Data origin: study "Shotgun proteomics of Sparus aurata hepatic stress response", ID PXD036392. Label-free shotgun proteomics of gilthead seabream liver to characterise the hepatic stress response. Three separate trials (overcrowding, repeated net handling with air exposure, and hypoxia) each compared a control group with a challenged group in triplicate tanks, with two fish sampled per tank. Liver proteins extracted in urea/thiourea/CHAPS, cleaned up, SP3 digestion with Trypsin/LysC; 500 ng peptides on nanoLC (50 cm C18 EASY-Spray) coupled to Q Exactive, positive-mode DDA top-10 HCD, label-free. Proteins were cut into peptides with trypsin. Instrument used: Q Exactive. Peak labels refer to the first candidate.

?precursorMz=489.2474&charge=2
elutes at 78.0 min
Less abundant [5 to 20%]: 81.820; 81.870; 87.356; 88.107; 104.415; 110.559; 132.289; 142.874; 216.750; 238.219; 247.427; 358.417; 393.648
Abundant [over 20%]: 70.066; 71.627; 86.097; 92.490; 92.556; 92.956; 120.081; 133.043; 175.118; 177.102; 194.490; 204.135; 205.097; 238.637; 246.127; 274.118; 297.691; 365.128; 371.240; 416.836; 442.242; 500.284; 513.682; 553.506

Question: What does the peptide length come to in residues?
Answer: It has 8 residues.

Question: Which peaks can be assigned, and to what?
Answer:
- 70.066: P immonium
- 86.097: L/I immonium
- 120.081: F immonium
- 133.043: C(cam) immonium
- 175.118: y1
- 177.102: a2
- 205.097: b2
- 365.128: b3
- 371.240: y3
- 500.284: y4

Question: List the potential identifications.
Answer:
1. GFC(+57.02)IEVPR | 98%

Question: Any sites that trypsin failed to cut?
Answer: No missed cleavages.

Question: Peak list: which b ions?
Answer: b2 and b3.